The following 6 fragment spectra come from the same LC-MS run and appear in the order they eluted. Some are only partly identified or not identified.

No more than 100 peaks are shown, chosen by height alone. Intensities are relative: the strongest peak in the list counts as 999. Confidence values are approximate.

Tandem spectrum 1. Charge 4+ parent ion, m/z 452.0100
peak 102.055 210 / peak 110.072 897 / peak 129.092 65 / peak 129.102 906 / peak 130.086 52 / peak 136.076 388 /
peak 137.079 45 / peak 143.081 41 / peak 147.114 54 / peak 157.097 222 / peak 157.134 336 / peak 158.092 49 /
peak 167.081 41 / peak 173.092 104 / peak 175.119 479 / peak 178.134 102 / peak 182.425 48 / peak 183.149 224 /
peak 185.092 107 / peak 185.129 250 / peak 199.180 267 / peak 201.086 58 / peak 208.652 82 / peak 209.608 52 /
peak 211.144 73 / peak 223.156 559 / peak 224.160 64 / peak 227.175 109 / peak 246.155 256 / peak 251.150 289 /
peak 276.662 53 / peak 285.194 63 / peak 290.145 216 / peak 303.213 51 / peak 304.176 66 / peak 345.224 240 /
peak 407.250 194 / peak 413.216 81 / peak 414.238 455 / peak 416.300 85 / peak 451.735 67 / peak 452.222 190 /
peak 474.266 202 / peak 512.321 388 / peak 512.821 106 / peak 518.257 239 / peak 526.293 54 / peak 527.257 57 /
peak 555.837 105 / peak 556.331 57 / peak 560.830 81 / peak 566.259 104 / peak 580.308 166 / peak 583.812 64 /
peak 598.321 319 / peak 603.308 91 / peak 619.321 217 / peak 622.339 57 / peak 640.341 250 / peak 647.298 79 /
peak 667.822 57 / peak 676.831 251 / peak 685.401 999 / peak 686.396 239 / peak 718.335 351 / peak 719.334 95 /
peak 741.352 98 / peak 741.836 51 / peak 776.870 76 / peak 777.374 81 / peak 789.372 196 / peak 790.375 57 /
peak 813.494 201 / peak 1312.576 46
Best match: KGVEPSPSPIKPGDIKR
Confidence in the match: 90%
Cleavages seen: 10 of 16
Precursor neutral mass: 1804.011 Da
Peak identities: y1 = 175.119, y2 = 303.213, y3 = 416.300, y3++ = 208.652, y6 = 685.401, y7 = 813.494, y7++ = 407.250, y9++ = 512.321, y10++ = 555.837, b3 = 285.194, b4 = 414.238, b6 = 598.321, b11++ = 560.830, y1-NH3 = 158.092, b6-H2O = 580.308, imm E = 102.055, y9++ isotope = 512.821

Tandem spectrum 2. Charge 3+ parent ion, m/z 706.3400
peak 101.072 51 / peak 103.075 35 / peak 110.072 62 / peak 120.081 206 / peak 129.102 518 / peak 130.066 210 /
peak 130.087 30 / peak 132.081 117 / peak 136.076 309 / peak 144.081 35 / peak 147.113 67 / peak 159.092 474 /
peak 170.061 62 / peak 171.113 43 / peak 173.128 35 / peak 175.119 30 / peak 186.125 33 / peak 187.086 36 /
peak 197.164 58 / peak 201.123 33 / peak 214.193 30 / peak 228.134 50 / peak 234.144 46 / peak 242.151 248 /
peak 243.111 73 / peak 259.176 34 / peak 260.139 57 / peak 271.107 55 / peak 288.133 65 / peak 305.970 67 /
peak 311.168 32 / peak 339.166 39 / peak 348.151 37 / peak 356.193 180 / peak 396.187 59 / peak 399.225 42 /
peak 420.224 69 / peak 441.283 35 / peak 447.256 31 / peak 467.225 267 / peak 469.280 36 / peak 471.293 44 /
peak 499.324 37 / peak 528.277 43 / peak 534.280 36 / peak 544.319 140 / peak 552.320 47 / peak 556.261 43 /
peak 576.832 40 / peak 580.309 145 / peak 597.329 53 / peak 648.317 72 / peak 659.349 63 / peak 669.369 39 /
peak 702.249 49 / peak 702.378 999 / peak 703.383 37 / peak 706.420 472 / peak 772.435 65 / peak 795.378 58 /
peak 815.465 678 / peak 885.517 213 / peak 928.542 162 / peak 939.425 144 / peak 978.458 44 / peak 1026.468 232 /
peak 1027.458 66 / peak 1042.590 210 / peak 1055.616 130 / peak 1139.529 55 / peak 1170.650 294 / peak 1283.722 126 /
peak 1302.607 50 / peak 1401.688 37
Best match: WTGGGKEVYLSGSFNNWSK
Confidence in the match: 99%
Cleavages seen: 11 of 18
Precursor neutral mass: 2115.998 Da
Peak identities: y1 = 147.113, y2 = 234.144, y3 = 420.224, y5 = 648.317, y6 = 795.378, y8 = 939.425, y9 = 1026.468, y10 = 1139.529, y11 = 1302.607, y12 = 1401.688, b2 = 288.133, b9 = 978.458, y1-H2O = 129.102, y1-NH3 = 130.087, a2 = 260.139, imm F = 120.081, imm Y = 136.076, imm W = 159.092
Further peaks fit a co-eluting peptide: GALQNIIPASTGAAK (2+, m/z 706.40): b3 = 242.151, y5 = 447.256, y8 = 702.378, y9 = 815.465, y10 = 928.542, y11 = 1042.590, y12 = 1170.650, y13 = 1283.722

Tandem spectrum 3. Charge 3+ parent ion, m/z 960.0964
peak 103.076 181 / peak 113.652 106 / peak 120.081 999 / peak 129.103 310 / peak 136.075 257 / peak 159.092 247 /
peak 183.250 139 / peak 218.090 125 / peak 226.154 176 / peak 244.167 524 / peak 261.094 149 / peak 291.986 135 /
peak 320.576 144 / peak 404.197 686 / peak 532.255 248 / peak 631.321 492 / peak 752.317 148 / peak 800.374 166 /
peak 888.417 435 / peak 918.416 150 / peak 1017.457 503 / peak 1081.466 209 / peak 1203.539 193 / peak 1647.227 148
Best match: EALTKDMEYFFGENWEEQVQC[+57.0215]PK
Confidence in the match: 90%
Cleavages seen: 10 of 22
Precursor neutral mass: 2877.267 Da
Peak identities: y2 = 244.167, y3 = 404.197, y4 = 532.255, y5 = 631.321, y7 = 888.417, y8 = 1017.457, y9 = 1203.539, y12++ = 752.317, b8 = 918.416, b9 = 1081.466, y1-H2O = 129.103, y2-H2O = 226.154, imm F = 120.081, imm Y = 136.075, imm W = 159.092

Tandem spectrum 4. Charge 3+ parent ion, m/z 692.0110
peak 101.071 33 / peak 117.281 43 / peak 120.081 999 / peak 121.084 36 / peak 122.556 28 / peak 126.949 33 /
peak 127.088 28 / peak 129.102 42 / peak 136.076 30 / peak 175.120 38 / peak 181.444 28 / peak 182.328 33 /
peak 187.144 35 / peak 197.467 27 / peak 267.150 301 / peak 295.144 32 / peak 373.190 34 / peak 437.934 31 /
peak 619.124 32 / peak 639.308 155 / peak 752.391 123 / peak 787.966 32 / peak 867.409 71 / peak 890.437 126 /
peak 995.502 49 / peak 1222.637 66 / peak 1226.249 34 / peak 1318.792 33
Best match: FFGAENSVNLKDIWMFR
Confidence in the match: 90%
Cleavages seen: 7 of 16
Precursor neutral mass: 2073.011 Da
Peak identities: y1 = 175.120, y4 = 639.308, y5 = 752.391, y6 = 867.409, y7 = 995.502, y9 = 1222.637, y15++ = 890.437, b2 = 295.144, a2 = 267.150, imm F = 120.081, imm F isotope = 121.084

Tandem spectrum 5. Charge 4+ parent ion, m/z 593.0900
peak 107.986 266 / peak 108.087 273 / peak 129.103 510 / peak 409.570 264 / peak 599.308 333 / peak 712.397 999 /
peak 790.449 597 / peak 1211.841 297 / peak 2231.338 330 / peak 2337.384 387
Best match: IRAEELLDGILDKIPTFQGLK
Confidence in the match: 60%
Precursor neutral mass: 2368.331 Da
Peak identities: y7 = 790.449, b5 = 599.308, b6 = 712.397, y1-H2O = 129.103

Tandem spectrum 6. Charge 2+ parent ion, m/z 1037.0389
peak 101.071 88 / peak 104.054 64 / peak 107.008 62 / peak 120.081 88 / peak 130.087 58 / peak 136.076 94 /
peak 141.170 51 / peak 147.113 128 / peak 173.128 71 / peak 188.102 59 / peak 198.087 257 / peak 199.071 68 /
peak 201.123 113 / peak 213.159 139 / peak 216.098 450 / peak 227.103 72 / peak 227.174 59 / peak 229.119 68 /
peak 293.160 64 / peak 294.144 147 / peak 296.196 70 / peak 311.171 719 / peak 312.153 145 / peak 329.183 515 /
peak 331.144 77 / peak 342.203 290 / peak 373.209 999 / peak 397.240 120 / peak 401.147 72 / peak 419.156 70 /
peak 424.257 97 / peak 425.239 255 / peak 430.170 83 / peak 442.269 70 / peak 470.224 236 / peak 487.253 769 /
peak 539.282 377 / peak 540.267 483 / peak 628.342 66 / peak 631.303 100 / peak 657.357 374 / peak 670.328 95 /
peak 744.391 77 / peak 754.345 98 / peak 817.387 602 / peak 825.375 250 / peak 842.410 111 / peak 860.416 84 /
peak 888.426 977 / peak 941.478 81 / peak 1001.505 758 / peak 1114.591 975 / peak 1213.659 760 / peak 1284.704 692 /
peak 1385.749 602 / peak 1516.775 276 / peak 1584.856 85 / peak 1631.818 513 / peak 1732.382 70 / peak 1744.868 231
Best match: QSILDMTAVLLAC[+57.0215]GINPEK
Confidence in the match: 99%
Cleavages seen: 15 of 18
Precursor neutral mass: 2072.063 Da
Peak identities: y1 = 147.113, y3 = 373.209, y4 = 487.253, y6 = 657.357, y7 = 817.387, y8 = 888.426, y9 = 1001.505, y10 = 1114.591, y11 = 1213.659, y12 = 1284.704, y13 = 1385.749, y14 = 1516.775, y15 = 1631.818, b2 = 216.098, b3 = 329.183, b4 = 442.269, b8 = 860.416, y1-NH3 = 130.087, y4-NH3 = 470.224, b2-H2O = 198.087, b2-NH3 = 199.071, b3-H2O = 311.171, b3-NH3 = 312.153, b4-H2O = 424.257, b4-NH3 = 425.239, b5-H2O = 539.282, b5-NH3 = 540.267, b6-H2O = 670.328, b8-H2O = 842.410, b9-H2O = 941.478, a1 = 101.071, a2 = 188.102, internal SI-CO = 173.128, internal SI = 201.123, internal VL = 213.159, internal PE = 227.103, internal IL = 227.174, internal LD = 229.119, internal C[+57.0215]GI = 331.144, internal ILD = 342.203, imm M = 104.054

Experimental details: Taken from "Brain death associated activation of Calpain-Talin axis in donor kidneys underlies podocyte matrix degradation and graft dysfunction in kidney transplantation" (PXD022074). The sample material stems from Homo sapiens. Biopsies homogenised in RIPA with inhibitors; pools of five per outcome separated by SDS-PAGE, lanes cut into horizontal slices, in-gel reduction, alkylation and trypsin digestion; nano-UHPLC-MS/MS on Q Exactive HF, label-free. Peptides were produced with trypsin as the protease. For these measurements the instrument was Q Exactive HF.